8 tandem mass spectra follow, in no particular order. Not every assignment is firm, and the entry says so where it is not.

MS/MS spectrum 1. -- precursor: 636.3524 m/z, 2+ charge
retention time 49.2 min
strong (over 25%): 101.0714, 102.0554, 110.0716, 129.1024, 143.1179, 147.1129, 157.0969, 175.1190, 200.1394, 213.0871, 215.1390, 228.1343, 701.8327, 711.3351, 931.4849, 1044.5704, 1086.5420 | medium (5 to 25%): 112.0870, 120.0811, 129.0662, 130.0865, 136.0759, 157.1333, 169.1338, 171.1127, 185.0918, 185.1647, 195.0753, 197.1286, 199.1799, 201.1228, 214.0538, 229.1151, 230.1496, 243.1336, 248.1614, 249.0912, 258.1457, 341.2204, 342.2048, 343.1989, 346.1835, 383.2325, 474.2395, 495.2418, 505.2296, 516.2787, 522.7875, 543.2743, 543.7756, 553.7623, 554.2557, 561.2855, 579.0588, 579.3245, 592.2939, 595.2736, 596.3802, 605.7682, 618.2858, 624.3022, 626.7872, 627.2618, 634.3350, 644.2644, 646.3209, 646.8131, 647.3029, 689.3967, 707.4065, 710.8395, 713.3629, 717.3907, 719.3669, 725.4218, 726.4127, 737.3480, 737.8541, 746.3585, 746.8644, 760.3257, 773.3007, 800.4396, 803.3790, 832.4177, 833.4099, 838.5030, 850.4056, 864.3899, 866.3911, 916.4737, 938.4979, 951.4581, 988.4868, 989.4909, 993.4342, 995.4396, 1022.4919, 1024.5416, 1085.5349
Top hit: (cam)-GLLVDRPSETK
Reliability: probable
Precursor error: +1.7 ppm; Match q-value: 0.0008; Species: Homo sapiens; Order taken from the database: P7-E9
Assignments:
- a2, 200.1394
- y1-H2O, 129.1024
- b2, 228.1343
- y9, 1044.5704
- Imm-E, 102.0554
- y1, 147.1129
- y8, 931.4849
- y1-NH3, 130.0865
- y2, 248.1614
- b9, 1024.5416
- y7, 832.4177
- b3, 341.2204
- y6, 717.3907
- y10(2+), 579.3245
- y9(2+), 522.7875
- Imm-R-NH3, 112.0870
- y5-H2O, 543.2743
- y5, 561.2855
- y2-H2O, 230.1496

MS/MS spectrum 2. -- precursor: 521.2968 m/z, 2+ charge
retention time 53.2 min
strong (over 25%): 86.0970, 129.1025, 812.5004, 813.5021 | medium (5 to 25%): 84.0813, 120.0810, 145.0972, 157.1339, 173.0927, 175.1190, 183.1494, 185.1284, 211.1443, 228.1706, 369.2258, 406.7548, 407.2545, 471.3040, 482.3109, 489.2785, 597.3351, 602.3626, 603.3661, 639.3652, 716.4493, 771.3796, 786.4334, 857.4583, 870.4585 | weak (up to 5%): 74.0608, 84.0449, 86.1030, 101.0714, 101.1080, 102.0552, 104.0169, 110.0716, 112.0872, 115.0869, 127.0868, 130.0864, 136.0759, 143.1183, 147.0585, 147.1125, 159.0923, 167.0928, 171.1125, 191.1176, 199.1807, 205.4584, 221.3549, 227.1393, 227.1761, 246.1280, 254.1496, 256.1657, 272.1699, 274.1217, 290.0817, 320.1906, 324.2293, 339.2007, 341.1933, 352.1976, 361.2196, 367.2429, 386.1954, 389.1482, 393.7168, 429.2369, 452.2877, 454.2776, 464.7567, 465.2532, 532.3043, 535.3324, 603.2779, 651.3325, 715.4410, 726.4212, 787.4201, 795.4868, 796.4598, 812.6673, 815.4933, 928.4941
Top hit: LAAFGQLH(cam)K
Reliability: likely
Assignments:
- y1-H2O, 129.1025
- Imm-L/I, 86.0970
- Imm-K-NH3, 84.0813
- b2, 185.1284
- y7, 857.4583
- a2, 157.1339
- Imm-F, 120.0810
- y5, 639.3652
- a3, 228.1706
- y6, 786.4334
- y1, 147.1125
- Imm-H, 110.0716
- y6(2+), 393.7168
- y2, 341.1933
- Imm-Q, 101.0714
- y7(2+), 429.2369
- y8, 928.4941
- Imm-Q-NH3, 84.0449
- y8(2+), 464.7567
- b3, 256.1657
- y1-NH3, 130.0864
- y3, 454.2776
- Imm-K, 101.1080

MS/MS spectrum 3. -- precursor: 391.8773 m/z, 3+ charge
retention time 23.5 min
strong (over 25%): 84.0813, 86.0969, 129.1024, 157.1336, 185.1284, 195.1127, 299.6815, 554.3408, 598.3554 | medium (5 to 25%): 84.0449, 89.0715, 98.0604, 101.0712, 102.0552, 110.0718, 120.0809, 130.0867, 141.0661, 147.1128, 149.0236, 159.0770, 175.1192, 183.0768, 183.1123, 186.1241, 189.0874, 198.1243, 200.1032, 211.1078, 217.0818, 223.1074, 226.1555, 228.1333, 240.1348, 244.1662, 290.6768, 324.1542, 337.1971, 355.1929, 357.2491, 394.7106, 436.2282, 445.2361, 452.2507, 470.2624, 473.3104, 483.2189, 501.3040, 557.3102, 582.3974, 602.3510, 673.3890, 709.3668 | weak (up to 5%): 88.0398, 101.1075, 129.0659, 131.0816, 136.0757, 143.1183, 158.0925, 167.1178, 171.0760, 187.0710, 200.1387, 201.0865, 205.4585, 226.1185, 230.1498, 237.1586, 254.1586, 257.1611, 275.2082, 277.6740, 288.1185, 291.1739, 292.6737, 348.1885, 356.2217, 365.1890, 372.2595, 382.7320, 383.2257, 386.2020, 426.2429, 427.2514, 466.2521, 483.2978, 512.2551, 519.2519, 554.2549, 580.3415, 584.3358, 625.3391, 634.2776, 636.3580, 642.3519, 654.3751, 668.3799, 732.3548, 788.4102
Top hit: (cam)-QVTDAETKPK
Reliability: unlikely
Assignments:
- y1-H2O, 129.1024
- Imm-K-NH3, 84.0813
- y8(2+), 445.2361
- y2, 244.1662
- y1, 147.1128
- y6, 673.3890
- y4, 473.3104
- Imm-E, 102.0552
- Imm-E-H2O, 84.0449
- y5, 602.3510
- y1-NH3, 130.0867
- y2-H2O, 226.1555
- b4-H2O, 483.2189
- y7(2+), 394.7106
- Imm-Q, 101.0712
- y8-H2O(2+), 436.2282
- y6(2+), 337.1971
- b5-H2O, 554.2549
- y7, 788.4102
- y4(2+), 237.1586
- Imm-D, 88.0398
- a2, 257.1611
- b3, 386.2020
- y3, 372.2595
- a1, 158.0925
- y5-H2O, 584.3358
- y5-H2O(2+), 292.6737
- Imm-K, 101.1075

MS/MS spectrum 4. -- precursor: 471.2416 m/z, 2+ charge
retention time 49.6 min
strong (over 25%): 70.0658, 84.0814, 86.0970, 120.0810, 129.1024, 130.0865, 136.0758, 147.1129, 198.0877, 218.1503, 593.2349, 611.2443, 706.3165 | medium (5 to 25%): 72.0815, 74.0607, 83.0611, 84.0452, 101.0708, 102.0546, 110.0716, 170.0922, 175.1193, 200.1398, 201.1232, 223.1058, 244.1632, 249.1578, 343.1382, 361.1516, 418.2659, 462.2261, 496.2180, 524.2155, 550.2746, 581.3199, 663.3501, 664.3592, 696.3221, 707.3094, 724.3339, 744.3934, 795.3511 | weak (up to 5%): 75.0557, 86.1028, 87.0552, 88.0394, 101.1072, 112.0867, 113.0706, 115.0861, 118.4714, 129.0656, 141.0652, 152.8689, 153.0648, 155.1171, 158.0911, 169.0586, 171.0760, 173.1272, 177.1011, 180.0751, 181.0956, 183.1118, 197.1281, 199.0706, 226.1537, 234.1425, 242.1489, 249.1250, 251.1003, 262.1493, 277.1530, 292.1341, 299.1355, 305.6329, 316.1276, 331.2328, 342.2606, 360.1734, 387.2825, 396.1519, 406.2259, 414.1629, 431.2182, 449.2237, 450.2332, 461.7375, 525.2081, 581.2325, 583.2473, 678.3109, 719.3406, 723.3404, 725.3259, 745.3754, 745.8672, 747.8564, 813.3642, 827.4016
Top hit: QS(-h2o)YYSIAK
Reliability: probable
Precursor error: +3.4 ppm; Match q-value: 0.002; Species: Homo sapiens; Order taken from the database: Q1-S2
Assignments:
- Imm-L/I, 86.0970
- Imm-Y, 136.0758
- y1-H2O, 129.1024
- y1, 147.1129
- b5-H2O, 593.2349
- y2, 218.1503
- Imm-K-NH3, 84.0814
- y1-NH3, 130.0865
- b5, 611.2443
- b2, 198.0877
- b6-H2O, 706.3165
- y4, 418.2659
- b4, 524.2155
- a2, 170.0922
- b3, 361.1516
- Imm-Q-NH3, 84.0452
- y2-H2O, 200.1398
- b6, 724.3339
- a4, 496.2180
- y6, 744.3934
- y2-NH3, 201.1232
- a1, 101.0708
- b3-H2O, 343.1382
- b6-NH3, 707.3094
- b2-H2O, 180.0751
- Imm-K, 101.1072
- y3, 331.2328
- a5, 583.2473
- internal YYS, 414.1629

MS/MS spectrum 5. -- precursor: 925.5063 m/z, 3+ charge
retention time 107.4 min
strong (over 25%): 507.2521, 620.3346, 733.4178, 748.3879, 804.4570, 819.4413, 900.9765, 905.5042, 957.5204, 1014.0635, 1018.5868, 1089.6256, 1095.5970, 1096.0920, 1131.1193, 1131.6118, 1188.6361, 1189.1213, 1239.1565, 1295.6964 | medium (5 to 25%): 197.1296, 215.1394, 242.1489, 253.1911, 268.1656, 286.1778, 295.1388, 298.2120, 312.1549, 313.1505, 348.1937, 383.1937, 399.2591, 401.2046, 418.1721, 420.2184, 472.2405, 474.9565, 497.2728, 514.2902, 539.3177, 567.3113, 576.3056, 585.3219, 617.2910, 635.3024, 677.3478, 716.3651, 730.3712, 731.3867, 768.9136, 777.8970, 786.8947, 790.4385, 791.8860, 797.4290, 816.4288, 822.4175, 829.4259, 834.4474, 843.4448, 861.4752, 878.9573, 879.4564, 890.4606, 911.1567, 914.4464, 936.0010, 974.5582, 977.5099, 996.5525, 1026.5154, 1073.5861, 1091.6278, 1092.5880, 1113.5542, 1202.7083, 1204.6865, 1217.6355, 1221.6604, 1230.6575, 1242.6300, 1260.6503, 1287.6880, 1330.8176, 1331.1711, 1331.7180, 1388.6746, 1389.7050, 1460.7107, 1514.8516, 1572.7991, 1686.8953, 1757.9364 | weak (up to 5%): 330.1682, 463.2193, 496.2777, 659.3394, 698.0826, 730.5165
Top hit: none found

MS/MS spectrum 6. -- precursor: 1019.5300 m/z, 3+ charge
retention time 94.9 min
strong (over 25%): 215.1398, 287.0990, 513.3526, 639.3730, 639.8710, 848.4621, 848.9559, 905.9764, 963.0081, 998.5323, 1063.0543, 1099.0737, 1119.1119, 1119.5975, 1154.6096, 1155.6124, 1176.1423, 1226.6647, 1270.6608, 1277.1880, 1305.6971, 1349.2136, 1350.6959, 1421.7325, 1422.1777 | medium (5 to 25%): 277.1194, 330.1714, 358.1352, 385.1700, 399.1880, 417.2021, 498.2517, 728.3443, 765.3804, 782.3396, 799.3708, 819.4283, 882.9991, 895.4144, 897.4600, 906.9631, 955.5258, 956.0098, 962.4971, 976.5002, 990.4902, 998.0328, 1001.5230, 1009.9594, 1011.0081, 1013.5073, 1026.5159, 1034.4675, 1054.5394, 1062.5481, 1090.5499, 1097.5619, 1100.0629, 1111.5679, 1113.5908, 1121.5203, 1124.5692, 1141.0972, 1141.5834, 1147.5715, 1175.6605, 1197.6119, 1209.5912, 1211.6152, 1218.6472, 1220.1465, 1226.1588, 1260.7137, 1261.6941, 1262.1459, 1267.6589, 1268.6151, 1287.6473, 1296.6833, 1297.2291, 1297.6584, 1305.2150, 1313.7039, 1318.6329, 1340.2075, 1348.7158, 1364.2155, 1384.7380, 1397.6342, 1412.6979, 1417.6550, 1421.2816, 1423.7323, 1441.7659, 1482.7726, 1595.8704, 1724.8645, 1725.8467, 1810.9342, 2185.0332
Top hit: TLDSVTELASEVSQLNTIKEHLEEEIK picked at isotope +1
Reliability: confident
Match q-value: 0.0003; Species: Homo sapiens; Order taken from the database: T1-L2, A9-E11, S13-Q14, N16-I18, H21-K27
Assignments:
- y22(2+), 1270.6608
- y19(2+), 1099.0737
- y20(2+), 1155.6124
- b2, 215.1398
- y9, 1154.6096
- y15(2+), 905.9764
- y12, 1482.7726
- y21(2+), 1220.1465
- b4-H2O, 399.1880
- y15, 1810.9342
- y16(2+), 955.5258
- y8, 1026.5159
- y7, 897.4600
- b3, 330.1714
- y18-H2O(2+), 1054.5394
- y19-NH3(2+), 1090.5499
- y13, 1595.8704
- b4, 417.2021
- y25-NH3(2+), 1412.6979
- y22-NH3(2+), 1262.1459
- b5-H2O, 498.2517
- b7-H2O, 728.3443
- y21-NH3(2+), 1211.6152
- precursor-NH3(3+), 1013.5073

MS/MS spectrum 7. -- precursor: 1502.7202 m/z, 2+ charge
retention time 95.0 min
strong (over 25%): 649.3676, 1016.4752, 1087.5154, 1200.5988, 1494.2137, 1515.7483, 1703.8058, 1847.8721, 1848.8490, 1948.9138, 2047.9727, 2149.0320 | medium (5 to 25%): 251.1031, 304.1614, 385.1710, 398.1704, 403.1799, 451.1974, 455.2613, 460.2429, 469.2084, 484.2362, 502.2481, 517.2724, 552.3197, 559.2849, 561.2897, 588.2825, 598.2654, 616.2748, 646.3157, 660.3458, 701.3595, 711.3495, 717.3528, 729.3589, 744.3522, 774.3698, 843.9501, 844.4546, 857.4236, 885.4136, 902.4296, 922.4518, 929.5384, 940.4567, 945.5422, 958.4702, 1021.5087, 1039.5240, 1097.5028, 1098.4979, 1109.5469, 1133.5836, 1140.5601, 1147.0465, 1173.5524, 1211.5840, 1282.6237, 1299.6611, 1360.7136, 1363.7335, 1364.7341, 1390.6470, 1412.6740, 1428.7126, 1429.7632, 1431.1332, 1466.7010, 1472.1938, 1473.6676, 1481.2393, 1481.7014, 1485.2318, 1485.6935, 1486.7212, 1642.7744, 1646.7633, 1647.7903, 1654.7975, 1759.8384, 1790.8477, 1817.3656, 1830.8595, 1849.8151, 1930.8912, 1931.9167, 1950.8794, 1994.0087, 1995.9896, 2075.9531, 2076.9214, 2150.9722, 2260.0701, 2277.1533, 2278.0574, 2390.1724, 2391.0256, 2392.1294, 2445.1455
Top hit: no peptide assigned

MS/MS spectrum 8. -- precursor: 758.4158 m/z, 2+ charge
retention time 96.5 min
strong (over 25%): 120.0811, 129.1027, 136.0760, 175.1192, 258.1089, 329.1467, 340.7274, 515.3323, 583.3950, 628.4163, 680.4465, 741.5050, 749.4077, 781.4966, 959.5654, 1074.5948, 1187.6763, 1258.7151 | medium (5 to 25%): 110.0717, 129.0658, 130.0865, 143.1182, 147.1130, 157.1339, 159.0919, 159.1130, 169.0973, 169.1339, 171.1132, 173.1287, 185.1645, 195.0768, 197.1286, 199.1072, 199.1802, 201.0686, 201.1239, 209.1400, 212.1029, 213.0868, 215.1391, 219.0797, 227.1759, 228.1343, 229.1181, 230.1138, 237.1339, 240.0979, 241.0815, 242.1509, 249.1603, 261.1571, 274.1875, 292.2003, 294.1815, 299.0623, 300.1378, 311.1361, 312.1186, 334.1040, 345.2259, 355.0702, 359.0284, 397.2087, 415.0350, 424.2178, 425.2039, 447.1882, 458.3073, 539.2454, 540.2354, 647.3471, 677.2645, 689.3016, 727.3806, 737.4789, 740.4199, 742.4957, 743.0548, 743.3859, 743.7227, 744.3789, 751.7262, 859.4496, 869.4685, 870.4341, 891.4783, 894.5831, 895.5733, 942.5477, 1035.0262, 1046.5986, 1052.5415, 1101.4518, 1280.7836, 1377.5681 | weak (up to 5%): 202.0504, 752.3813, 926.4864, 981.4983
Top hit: QEAIDW(diox)LLGLAVR
Reliability: probable
Precursor error: +5.1 ppm; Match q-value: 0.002; Species: Homo sapiens; Order taken from the database: Q1-E2
Assignments:
- y9, 1074.5948
- precursor-H2O(2+), 749.4077
- y5, 515.3323
- y11, 1258.7151
- y1, 175.1192
- y6, 628.4163
- y8, 959.5654
- y10, 1187.6763
- y7, 741.5050
- b2, 258.1089
- b3, 329.1467
- y3, 345.2259
- a2, 230.1138
- b2-H2O, 240.0979
- b4-NH3, 425.2039
- y8-NH3, 942.5477
- b3-NH3, 312.1186
- b3-H2O, 311.1361
- b2-NH3, 241.0815
- b5-H2O, 539.2454
- internal GLA, 242.1509
- internal ID-CO, 201.1239
- b5-NH3, 540.2354
- internal IDW(diox), 447.1882
- b4-H2O, 424.2178
- internal LL-CO, 199.1802
- internal ID, 229.1181
- internal LG, 171.1132
- y4, 458.3073
- y2, 274.1875
- internal DW(diox), 334.1040
- Imm-W, 159.0919
- internal LG-CO, 143.1182
- internal LL, 227.1759

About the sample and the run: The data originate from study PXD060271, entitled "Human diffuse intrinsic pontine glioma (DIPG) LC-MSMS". Sample origin: Homo sapiens. The peptides result from digestion with trypsin. The instrument was Q Exactive HF, and the fragmentation method was HCD.